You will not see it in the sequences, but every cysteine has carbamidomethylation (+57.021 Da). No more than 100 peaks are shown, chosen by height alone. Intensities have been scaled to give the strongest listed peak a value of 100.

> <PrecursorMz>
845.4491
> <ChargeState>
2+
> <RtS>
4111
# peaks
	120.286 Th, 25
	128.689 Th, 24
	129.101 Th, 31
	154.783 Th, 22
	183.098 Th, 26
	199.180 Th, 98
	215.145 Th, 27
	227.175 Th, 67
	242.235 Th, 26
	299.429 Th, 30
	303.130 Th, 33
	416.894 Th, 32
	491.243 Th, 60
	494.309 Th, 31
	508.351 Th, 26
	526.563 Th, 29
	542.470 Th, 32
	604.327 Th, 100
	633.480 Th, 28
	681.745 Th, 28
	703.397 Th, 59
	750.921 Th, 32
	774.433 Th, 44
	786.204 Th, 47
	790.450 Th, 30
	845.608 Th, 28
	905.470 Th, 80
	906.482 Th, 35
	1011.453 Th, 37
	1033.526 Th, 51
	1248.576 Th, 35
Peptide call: ILSSQQQMAVLDQTK
Conf.: 99%
Theoretical neutral mass: 1688.8767 Da | Precursor mass error: +4.1 ppm | Intensity explained: 50% | Bonds covered: 7 of 14 | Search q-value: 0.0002 | Precursor neutral mass: 1688.884 Da | Order not fixed by the main ion series: S3-Q6, D12-K15
What each peak is:
| m/z | ion |
|---|---|
| 491.24 | y4+ |
| 604.33 | y5+ |
| 703.40 | y6+ |
| 774.43 | y7+ |
| 905.47 | y8+ |
| 1033.53 | y9+ |
| 227.18 | b2+ |
| 129.10 | y1-H2O+ |
| 199.18 | a2+ |
| 303.13 | int SSQ |

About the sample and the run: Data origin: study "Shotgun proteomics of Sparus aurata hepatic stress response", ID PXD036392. Sample origin: Sparus aurata. Recorded for this sample: material: liver; trial: net handling; time: 45 days. enzyme=trypsin. Data were collected on Q Exactive.